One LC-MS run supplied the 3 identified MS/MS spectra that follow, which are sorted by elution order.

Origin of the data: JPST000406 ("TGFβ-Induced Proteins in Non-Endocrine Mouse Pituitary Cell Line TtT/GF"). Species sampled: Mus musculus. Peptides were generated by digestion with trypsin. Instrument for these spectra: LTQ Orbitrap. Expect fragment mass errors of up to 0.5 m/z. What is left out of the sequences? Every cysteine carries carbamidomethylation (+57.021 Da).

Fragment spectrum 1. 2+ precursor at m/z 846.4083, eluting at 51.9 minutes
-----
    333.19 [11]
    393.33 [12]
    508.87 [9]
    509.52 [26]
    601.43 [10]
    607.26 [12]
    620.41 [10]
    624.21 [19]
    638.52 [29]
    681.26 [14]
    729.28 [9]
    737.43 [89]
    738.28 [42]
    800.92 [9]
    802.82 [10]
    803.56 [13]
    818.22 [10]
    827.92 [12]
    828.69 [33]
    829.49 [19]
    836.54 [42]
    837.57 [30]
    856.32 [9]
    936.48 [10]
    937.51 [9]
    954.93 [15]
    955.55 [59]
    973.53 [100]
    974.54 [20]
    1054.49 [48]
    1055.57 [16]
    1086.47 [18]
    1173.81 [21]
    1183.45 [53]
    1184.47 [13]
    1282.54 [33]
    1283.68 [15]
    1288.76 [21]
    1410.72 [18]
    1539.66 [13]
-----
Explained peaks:
- y4, 509.52
- y5, 638.52
- y6, 737.43
- y7, 836.54
- y8, 973.53
- y9, 1086.47
- y10, 1173.81
- y11, 1288.76
- y13^2, 818.22
- b7, 856.32
- b8, 955.55
- b9, 1054.49
- b10, 1183.45
- b11, 1282.54
- b12, 1410.72
- b13, 1539.66
- y3-NH3, 393.33
- y5-H2O, 620.41
- y6 M+1, 738.28
- y8 M+1, 974.54
- b9 M+1, 1055.57
- b10 M+1, 1184.47
- b11 M+1, 1283.68
Call: GCWDSIHVVEVQEK[+6.0201]
Estimated probability: 0.99
Calculated monoisotopic mass: 1690.8080 Da
Mass error: -3.5 ppm
Bonds covered: 12 of 13
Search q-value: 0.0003

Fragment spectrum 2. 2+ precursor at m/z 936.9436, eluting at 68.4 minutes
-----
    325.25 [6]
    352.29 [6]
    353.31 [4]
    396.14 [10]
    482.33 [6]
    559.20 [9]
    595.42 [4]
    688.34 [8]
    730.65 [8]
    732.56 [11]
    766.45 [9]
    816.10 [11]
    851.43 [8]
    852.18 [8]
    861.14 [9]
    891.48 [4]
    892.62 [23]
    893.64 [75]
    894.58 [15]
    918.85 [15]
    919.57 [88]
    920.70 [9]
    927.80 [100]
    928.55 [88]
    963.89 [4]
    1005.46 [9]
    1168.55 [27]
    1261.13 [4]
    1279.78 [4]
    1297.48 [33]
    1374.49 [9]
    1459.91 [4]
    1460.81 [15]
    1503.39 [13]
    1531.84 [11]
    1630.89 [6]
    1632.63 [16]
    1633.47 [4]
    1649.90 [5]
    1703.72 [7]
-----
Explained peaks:
- y4, 482.33
- y5, 595.42
- y6, 732.56
- y7, 892.62
- y8, 1005.46
- y9, 1168.55
- y10, 1297.48
- y11, 1460.81
- y12, 1531.84
- y12^2, 766.45
- y13, 1630.89
- y13^2, 816.10
- b13, 1649.90
- b14^2, 861.14
- y10-H2O, 1279.78
- b3-NH3, 325.25
- b4-NH3, 396.14
- b5-NH3, 559.20
- b6-NH3, 688.34
- b7-NH3, 851.43
- b13-NH3, 1632.63
- b14-NH3, 1703.72
- b14-H2O^2, 852.18
- precursor-H2O^2, 927.80
- b13-NH3 M+1, 1633.47
Call: QNVAYEYLCHLEEAK[+6.0201]
Estimated probability: 0.99
Calculated monoisotopic mass: 1871.8819 Da
Mass error: -5.0 ppm
Bonds covered: 12 of 14
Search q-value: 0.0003

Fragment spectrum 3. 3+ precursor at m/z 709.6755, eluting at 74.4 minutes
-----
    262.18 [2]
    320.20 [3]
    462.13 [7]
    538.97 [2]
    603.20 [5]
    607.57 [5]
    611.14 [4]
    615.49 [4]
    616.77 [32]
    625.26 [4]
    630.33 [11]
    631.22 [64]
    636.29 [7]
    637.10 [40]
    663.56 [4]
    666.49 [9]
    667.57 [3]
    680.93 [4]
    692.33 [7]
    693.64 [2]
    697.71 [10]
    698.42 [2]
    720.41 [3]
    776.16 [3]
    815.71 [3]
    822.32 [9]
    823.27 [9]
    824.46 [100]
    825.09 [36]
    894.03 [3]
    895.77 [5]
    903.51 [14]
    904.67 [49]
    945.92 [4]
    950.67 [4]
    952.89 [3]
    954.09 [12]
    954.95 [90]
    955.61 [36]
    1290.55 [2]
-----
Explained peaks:
- y6, 720.41
- y14^2, 776.16
- y15^2, 824.46
- y16^2, 904.67
- y17^2, 954.95
- y17^3, 637.10
- y18^3, 680.93
- b3, 320.20
- b8, 822.32
- b4-H2O, 462.13
- b12-H2O, 1290.55
- b16-H2O^2, 894.03
- b17-H2O^2, 950.67
- a6, 636.29
Call: SMTCPSTGLEEDVLFHIGK[+6.0201]
Estimated probability: 0.90
Calculated monoisotopic mass: 2126.0120 Da
Mass error: -3.4 ppm
Bonds covered: 7 of 18
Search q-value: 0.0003